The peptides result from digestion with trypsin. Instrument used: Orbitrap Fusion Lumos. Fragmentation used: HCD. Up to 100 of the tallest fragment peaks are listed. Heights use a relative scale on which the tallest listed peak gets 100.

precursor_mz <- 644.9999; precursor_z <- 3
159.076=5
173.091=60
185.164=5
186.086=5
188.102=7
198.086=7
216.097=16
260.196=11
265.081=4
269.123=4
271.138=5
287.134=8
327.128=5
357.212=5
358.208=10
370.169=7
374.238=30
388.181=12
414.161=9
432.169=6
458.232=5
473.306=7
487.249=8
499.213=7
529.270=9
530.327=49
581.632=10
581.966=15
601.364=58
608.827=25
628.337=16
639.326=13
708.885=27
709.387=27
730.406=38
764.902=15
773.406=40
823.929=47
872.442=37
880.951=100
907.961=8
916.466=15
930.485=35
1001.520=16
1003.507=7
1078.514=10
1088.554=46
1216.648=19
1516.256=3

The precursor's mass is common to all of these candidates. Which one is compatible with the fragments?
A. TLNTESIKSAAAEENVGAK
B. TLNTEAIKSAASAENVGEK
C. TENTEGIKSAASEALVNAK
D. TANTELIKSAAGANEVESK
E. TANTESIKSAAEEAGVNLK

The answer is TANTESIKSAAEEAGVNLK, option E. Matching b and y ions: 2 for A, 1 for B, 1 for C, 8 for D and 20 for E.

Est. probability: 99%
Labelled peaks: 880.951 [y17++], 173.091 [b2], 601.364 [y6], 530.327 [y5], 823.929 [y16++], 1088.554 [y11], 773.406 [y15++], 730.406 [y7], 872.442 [y17-NH3++], 930.485 [y9], 374.238 [y3], 709.387 [y14++ 13C], 708.885 [y14++], 608.827 [y12++], 1216.648 [y12], 216.097 [int NT], 1001.520 [y10], 916.466 [y18++], 639.326 [prec-NH3+++], 388.181 [b4], 260.196 [y2], 358.208 [int KSAA], 287.134 [b3], 907.961 [y18-NH3++], 473.306 [y4], 1003.507 [b10], 198.086 [int NT-H2O], 188.102 [int NT-CO], 370.169 [b4-H2O], 499.213 [b5-H2O], 432.169 [int NTES], 357.212 [y3-NH3], 271.138 [int GVN], 186.086 [int AN], 159.076 [int SA], 269.123 [b3-H2O]